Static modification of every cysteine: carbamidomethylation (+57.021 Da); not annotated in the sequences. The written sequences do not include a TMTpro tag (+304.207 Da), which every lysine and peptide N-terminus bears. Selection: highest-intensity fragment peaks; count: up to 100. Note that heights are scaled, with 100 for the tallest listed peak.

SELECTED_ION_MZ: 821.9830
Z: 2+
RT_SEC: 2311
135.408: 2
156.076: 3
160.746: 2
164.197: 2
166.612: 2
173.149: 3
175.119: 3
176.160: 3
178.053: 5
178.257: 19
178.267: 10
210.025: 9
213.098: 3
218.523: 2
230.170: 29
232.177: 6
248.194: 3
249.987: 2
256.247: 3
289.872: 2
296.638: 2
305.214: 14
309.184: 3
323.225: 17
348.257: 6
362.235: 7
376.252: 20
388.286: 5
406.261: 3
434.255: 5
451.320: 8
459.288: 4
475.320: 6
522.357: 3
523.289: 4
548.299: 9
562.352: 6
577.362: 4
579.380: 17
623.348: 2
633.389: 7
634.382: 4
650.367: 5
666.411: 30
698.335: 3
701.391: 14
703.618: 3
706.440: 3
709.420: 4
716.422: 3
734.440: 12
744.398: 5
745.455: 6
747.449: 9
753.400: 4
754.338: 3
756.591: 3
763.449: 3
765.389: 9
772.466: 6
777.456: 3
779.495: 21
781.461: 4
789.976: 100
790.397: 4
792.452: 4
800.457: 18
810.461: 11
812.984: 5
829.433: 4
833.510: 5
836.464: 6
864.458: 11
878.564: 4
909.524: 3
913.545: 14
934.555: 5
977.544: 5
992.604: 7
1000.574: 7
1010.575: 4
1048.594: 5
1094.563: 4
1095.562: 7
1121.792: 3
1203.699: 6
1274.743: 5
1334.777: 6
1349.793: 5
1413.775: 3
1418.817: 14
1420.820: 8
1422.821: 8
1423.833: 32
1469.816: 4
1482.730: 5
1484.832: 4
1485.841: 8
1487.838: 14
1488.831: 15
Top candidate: AM[+15.9949]QNVLSGKA (fairly high, 90%)
Mods: oxidation on M2 | Theoretical neutral mass: 1641.9369 Da | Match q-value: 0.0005 | Measured neutral mass: 1641.951 Da | Residues whose order the peaks leave open: none
Marked peaks:
mz,ion
305.214,tag ion
348.257,a1
376.252,b1
459.288,b2-CH4SO
522.357,y2
523.289,b2
562.352,y3-NH3
579.380,y3
623.348,a3
666.411,y4
701.391,b4-CH4SO
765.389,b4
777.456,b9 2+
779.495,y5
789.976,p-CH4SO 2+
800.457,b5-CH4SO
836.464,a5
864.458,b5
878.564,y6
913.545,b6-CH4SO
977.544,b6
992.604,y7
1000.574,b7-CH4SO
1203.699,y9-CH4SO

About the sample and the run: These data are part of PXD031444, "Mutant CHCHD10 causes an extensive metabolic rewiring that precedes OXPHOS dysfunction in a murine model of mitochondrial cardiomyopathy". Sample origin: Mus musculus. Experimental condition: material: heart. Enzymatic digestion was performed using trypsin. Acquisition: HCD on Orbitrap Fusion Lumos.